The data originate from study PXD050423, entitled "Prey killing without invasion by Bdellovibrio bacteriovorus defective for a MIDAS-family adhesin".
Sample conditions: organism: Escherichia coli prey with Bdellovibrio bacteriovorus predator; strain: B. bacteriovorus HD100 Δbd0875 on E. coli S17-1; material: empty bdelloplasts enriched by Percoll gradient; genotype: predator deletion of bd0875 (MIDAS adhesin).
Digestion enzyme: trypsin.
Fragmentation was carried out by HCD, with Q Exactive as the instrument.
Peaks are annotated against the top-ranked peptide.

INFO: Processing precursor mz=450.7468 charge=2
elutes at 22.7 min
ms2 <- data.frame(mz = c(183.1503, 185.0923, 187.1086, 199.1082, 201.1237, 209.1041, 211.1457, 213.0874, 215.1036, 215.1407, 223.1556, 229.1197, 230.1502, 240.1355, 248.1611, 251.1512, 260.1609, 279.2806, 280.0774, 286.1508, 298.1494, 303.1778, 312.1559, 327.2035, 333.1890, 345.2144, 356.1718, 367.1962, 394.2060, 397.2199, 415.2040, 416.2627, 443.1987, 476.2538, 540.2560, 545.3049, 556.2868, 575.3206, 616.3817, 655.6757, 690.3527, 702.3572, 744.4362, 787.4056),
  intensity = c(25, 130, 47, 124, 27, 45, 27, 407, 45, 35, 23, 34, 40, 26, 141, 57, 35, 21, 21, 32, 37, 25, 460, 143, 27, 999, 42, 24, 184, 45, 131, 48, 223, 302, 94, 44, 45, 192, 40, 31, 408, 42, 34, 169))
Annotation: 183.1503 [a2] | 185.0923 [internal-PD-CO] | 187.1086 [internal-DV-CO] | 199.1082 [internal-PT] | 211.1457 [b2] | 213.0874 [internal-PD] | 215.1036 [internal-DV] | 230.1502 [y2-H2O] | 248.1611 [y2] | 312.1559 [internal-PDV] | 327.2035 [y3-H2O] | 345.2144 [y3] | 394.2060 [y7²⁺] | 443.1987 [internal-PDVM] | 476.2538 [y4] | 556.2868 [b5] | 575.3206 [y5] | 690.3527 [y6] | 787.4056 [y7]
Top candidate: IPDVMPTK - 0.99
Modifications: none; Chemical formula: C40H69N9O12S; Cleavages seen: 6 of 7; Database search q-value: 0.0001; Measured neutral mass: 899.479 Da; Stretches of unproven order: T7-K8